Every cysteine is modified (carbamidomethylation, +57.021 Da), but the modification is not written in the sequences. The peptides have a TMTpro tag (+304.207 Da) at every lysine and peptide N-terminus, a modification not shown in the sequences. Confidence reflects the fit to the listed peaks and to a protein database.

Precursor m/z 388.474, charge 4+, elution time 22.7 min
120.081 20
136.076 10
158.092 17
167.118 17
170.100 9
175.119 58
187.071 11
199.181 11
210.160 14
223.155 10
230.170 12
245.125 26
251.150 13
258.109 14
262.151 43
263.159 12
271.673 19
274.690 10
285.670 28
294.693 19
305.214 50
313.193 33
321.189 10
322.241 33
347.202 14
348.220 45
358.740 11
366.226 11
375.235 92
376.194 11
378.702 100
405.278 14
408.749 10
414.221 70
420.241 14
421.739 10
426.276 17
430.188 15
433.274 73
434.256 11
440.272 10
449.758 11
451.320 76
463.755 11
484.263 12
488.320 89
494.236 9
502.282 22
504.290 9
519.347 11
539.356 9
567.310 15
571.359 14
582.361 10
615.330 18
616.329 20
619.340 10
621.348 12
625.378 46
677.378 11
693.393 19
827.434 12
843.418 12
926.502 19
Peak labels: 158.092: y1-17, 175.119: y1, 187.071: int(AD), 223.155: int(HL-28), 245.125: y2-17, 251.150: int(HL), 258.109: int(ADA), 262.151: y2, 285.670: b2^2, 305.214: tag ion, 313.193: y5^2, 321.189: b3^2, 375.235: y3, 378.702: b4^2, 405.278: a1, 414.221: b5^2, 433.274: b1, 463.755: b6^2, 488.320: y4, 625.378: y5, 827.434: b5, 926.502: b6
Leading candidate: QHADAVHLISR (high, 99%)
Calculated mass: 1549.8650 Da | Matched intensity: 56% | Bond coverage: 10 of 10 | Protein match: Disintegrin and metalloproteinase domain-containing protein 23 (Adam23, Q9R1V7) | Residues: 378-388 | Species: Mus musculus | Observed mass: 1549.867 Da | Residues whose order the peaks leave open: none

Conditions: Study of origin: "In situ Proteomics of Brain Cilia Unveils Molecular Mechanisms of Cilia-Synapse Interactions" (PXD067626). Sample source (organism): Mus musculus. The peptides result from digestion with trypsin. Fragmentation = HCD.